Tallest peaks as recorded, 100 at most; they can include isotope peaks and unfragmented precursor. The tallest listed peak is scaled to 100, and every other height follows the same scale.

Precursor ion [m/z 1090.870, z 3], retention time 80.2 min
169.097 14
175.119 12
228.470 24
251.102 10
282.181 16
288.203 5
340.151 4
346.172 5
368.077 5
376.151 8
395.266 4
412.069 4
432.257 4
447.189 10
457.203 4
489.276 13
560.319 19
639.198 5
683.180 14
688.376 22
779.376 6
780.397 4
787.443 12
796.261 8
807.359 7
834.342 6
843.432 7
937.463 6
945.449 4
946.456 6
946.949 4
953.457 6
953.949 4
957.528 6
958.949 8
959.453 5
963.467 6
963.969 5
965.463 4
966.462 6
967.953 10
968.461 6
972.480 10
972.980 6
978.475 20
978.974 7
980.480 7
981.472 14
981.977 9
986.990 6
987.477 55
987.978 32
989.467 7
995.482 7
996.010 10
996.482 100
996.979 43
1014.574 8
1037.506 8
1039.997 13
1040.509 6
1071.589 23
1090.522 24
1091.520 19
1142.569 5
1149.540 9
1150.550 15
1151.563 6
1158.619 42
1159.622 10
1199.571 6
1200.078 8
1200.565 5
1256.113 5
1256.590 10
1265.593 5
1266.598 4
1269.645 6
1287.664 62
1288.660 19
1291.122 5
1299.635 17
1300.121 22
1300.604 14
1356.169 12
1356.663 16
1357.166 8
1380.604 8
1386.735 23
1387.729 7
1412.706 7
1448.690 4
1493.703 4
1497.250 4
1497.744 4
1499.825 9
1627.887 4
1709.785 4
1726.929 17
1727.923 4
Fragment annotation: none
Sequence: no reliable match

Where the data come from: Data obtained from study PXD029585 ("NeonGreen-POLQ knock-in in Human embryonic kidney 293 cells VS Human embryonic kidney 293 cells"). The sample was sourced from Homo sapiens. Sample conditions: strain: HEK-293T; material: nuclear extract; extract: mNeonGreen-Trap immunoprecipitation. The proteins had been digested by trypsin. Acquired on Orbitrap Exploris 480 with HCD.